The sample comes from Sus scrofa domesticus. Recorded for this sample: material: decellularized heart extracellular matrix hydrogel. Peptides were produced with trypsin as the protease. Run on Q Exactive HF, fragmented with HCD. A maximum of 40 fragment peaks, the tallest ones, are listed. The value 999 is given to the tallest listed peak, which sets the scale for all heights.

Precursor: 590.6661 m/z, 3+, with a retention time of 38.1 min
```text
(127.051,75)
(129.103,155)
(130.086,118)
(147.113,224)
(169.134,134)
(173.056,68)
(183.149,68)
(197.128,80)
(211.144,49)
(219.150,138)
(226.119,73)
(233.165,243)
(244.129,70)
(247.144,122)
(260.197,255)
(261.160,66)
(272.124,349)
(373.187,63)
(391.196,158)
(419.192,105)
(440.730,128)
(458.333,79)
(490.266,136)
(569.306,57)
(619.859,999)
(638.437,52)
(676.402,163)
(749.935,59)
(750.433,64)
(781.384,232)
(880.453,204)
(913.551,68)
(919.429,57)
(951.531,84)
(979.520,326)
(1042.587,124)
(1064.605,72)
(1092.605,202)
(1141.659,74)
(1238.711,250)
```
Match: GDVFIPVESRPDVVLK
ID confidence: 99%
Mods: none; Theoretical neutral mass: 1768.9723 Da; Precursor error: +2.3 ppm; Intensity explained: 72%; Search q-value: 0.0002
Identified fragments:
m/z 619.859: y(11)++
m/z 272.124: b(3)
m/z 260.197: y(2)
m/z 1238.711: y(11)
m/z 233.165: internal FI-CO
m/z 147.113: y(1)
m/z 676.402: y(12)++
m/z 391.196: a(4)
m/z 129.103: y(1)-H2O
m/z 219.150: internal VF-CO
m/z 169.134: internal PV-CO
m/z 1042.587: y(9)
m/z 247.144: internal VF
m/z 130.086: y(1)-NH3
m/z 419.192: b(4)
m/z 197.128: internal PV
m/z 458.333: y(4)
m/z 1141.659: y(10)
m/z 244.129: a(3)
m/z 183.149: internal IP-CO
m/z 913.551: y(8)
m/z 173.056: b(2)
m/z 261.160: internal FI
m/z 750.433: y(13)++ M+1
m/z 749.935: y(13)++
m/z 569.306: internal PVESR
m/z 211.144: internal IP